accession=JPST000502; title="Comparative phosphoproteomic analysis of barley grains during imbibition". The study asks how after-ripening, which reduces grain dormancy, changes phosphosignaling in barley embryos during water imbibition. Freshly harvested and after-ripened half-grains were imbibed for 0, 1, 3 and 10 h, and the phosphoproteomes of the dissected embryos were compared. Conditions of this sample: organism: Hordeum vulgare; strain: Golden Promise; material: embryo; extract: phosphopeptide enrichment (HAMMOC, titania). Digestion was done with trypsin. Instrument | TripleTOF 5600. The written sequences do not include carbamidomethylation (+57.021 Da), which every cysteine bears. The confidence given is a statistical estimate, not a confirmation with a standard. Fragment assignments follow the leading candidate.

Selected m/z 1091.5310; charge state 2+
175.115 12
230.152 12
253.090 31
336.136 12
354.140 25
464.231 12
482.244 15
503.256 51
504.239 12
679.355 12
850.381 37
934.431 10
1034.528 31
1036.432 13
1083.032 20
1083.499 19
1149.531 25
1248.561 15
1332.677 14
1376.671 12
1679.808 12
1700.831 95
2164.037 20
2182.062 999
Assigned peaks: 503.256 [y(5)], 850.381 [y(8) +MTN[Deamidated]], 1036.432 [y(10) +AD], 1149.531 [y(11) +L], 1376.671 [y(13) +QV], 1700.831 [y(16) +PVQ], 253.090 [b(2) +DH], 354.140 [b(3) +T], 482.244 [b(4) +K], 1332.677 [b(12)], 1679.808 [b(15) +MTN[Deamidated]], 336.136 [b(3)-18], 464.231 [b(4)-18], 1083.032 [precursor-17(2+)], 2182.062 [precursor]
Best candidate: DHTKPVQQVLADMTN[Deamidated]GGVDR (highly likely)
Calculated monoisotopic mass: 2181.0484 Da
Precursor mass error: -0.5 ppm
Bond coverage: 8 of 19
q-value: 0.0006
Measured neutral mass: 2181.047 Da